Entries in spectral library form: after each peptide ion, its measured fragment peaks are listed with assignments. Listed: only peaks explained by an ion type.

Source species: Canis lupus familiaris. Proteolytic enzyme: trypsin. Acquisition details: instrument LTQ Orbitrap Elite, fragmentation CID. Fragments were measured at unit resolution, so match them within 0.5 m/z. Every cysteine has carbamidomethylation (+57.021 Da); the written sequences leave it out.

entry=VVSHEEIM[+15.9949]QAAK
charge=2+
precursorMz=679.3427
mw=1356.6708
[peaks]
395.35 (6) a4
417.23 (4) y4
536.88 (27) y9^2
564.35 (6) y5
580.51 (100) y10^2
629.91 (25) y11^2
670.70 (22) prec-H2O^2
794.56 (12) b7
806.54 (13) y7
935.52 (20) y8
936.63 (8) y8+i
1159.77 (6) y10
Reliability: high

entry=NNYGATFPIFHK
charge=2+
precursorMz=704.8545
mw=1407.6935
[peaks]
229.04 (13) b2
392.23 (36) b3
431.22 (28) b4-H2O or y3
503.23 (15) b5-NH3
591.03 (46) y10^2
641.41 (60) y5
642.39 (25) y5+i
695.57 (100) prec-H2O^2
788.51 (30) y6
889.46 (56) y7
890.48 (19) y7+i
960.52 (23) y8 or b9-H2O
999.56 (11) y9-H2O
1017.60 (82) y9
1018.60 (40) y9+i
1162.65 (10) y10-H2O
1180.70 (31) y10
1262.67 (18) b11
Reliability: high

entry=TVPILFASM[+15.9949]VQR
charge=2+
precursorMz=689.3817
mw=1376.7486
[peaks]
402.24 (4) y3
524.43 (2) b5
589.40 (100) y10^2
618.36 (2) y5-H2O
636.39 (8) y5
671.38 (37) b6
672.51 (10) b6+i
680.14 (27) prec-H2O^2
707.21 (9) y6
854.44 (5) y7
967.66 (4) y8
968.81 (2) y8+i
1075.56 (3) b10
1177.72 (6) y10
1178.65 (3) y10+i
1203.66 (4) b11
Reliability: high

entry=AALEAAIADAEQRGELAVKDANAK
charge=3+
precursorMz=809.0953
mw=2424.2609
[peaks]
403.23 (12) y4
527.25 (11) b6
640.26 (9) b7
646.40 (14) y6
700.40 (9) y13^2
760.43 (8) b23^3
762.12 (47) y22^3
764.94 (12) y14^2
785.74 (11) y23^3
796.55 (18) b16-H2O^2
858.17 (43) y16^2
893.59 (73) y17^2
950.15 (79) y18^2
985.76 (100) y19^2
1012.16 (26) b20^2 or y20-H2O^2
1021.31 (81) y20^2
1085.77 (24) y21^2
1104.64 (10) b22^2
1142.45 (12) y22^2
Reliability: high

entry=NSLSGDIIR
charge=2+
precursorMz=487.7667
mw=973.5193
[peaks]
174.08 (4) a2
202.15 (7) b2
270.24 (4) y2-H2O
288.26 (6) y2
297.29 (5) b3-H2O
315.21 (39) b3
385.29 (8) b4-NH3
401.39 (3) y3
402.40 (12) b4
442.34 (6) b5-NH3
478.94 (100) prec-H2O^2
573.42 (22) y5
574.49 (6) y5+i
660.44 (81) y6
661.38 (22) y6+i
670.44 (4) b7-NH3
773.59 (31) y7
774.59 (13) y7+i
800.46 (3) b8
Reliability: high

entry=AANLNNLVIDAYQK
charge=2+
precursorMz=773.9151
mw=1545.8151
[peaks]
438.26 (15) y3
509.33 (26) y4
624.29 (100) y5
625.34 (23) y5+i
645.87 (13) y11^2
702.95 (27) y12^2
711.44 (23) b7
737.47 (89) y6
738.45 (28) y6+i
764.72 (31) prec-H2O^2
793.52 (33) b8-NH3
794.38 (10) b8-NH3+i
810.55 (25) b8
836.45 (74) y7
837.61 (27) y7+i
923.63 (41) b9
949.56 (29) y8
950.60 (13) y8+i
1063.73 (21) y9
1064.69 (18) y9+i
1177.77 (39) y10
1178.72 (21) y10+i
Reliability: high